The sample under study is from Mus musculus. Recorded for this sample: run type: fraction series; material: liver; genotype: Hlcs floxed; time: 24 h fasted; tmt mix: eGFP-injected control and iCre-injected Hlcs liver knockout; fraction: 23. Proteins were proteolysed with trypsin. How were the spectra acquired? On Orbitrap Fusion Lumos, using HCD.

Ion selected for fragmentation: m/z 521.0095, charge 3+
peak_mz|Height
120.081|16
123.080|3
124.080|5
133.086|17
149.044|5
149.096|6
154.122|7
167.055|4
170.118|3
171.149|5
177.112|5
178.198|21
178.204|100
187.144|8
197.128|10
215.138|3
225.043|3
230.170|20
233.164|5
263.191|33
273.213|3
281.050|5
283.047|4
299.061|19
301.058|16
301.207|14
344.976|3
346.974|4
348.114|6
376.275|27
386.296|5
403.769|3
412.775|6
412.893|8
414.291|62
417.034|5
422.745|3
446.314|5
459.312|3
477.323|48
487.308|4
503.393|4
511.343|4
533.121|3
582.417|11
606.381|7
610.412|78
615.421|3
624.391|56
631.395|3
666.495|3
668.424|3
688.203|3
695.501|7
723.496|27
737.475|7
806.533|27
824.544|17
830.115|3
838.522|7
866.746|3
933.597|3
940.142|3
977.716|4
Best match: [TMT6plex]-ALPVLTLFTK[TMT6plex] [very high, 99%]
Modifications: a TMT 6/10/11-plex tag on the N-terminus and a TMT 6/10/11-plex tag on K10
Calculated mass: 1560.0056 Da
Explained intensity: 57%
Cleavages seen: 9 of 9
Precursor neutral mass: 1560.007 Da
Residues whose order the peaks leave open: none
Peaks accounted for:
610.412  b4
414.291  b2
624.391  y3
477.323  y2
376.275  y1
723.496  b5
806.533  b6-H2O
230.170  cleaved tag
824.544  b6
120.081  F immonium
301.207  b1
582.417  a4
197.128  int(PV)
187.144  int(LT-CO)
838.522  y5
737.475  y4
606.381  y3-H2O
695.501  a5
386.296  a2
511.343  b3
933.597  y6-H2O
215.138  int(LT)
273.213  a1
459.312  y2-H2O